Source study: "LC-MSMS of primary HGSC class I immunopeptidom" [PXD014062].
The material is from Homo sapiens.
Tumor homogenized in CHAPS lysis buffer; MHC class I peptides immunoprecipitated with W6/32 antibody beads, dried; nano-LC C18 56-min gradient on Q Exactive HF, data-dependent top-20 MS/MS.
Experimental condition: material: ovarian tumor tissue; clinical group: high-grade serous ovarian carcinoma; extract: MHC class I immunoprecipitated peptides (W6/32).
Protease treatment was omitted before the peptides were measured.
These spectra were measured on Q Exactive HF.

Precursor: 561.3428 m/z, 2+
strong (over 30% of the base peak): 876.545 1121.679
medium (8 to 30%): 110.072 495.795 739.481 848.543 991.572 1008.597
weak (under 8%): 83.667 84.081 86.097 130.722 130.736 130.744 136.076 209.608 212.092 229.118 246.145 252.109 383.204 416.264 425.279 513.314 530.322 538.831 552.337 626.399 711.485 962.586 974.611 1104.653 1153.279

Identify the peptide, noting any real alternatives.
KRIDIIHNL - 95% / IRSVVALHNL - 5%

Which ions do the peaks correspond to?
[(246.145, "y2"), (383.204, "y3"), (513.314, "b4"), (626.399, "b5"), (739.481, "b6"), (876.545, "b7"), (495.795, "b8^2"), (229.118, "y2-NH3"), (711.485, "a6"), (848.543, "a7"), (552.337, "parent-H2O^2"), (1121.679, "parent"), (84.081, "imm. K-NH3"), (86.097, "imm. L/I"), (110.072, "imm. H")]

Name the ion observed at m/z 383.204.
At m/z 383.204 the ion is y3, which denotes the last 3 residues (HNL), charge 1+.